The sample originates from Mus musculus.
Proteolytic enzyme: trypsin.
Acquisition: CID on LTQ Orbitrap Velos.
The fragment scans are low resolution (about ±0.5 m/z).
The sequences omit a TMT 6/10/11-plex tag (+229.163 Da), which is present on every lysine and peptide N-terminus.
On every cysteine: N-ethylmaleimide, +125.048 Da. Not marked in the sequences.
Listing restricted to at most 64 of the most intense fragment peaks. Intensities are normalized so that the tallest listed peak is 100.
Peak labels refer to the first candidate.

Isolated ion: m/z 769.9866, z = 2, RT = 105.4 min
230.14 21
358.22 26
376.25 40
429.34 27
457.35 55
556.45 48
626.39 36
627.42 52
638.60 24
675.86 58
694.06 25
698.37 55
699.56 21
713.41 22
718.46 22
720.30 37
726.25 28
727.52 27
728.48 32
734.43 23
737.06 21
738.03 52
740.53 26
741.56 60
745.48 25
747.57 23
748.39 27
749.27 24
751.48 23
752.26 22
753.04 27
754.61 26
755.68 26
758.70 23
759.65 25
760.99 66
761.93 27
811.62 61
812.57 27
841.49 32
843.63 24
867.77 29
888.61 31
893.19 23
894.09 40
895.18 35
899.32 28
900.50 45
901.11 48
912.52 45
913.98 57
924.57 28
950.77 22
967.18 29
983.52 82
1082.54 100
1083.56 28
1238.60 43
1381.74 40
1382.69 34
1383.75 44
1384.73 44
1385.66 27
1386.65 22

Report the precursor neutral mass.
Subtract 1.00728 from the m/z and multiply the result by 2: 1537.959 Da.

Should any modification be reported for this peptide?
No, there is none to report.

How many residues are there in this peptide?
Residues: 13.

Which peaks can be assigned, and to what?
358.22,b2
429.34,a3
457.35,b3
556.45,b4
627.42,b5
698.37,b6
699.56,b6 M+1
728.48,y6
760.99,parent-H2O++
811.62,b7
812.57,b7 M+1
841.49,y7
912.52,y8
924.57,b8
983.52,y9
1082.54,y10
1083.56,y10 M+1
1238.60,y12

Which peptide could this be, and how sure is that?
* AGVVAALLNVNLR (confident, 99%)

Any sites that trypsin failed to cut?
Count: 0.

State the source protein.
Long-chain fatty acid transport protein 1 (Slc27a1, Q60714), residues 151 to 163.

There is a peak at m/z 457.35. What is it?
The annotation at m/z 457.35 is b3, which stands for the first 3 residues (AGV), charge 1+.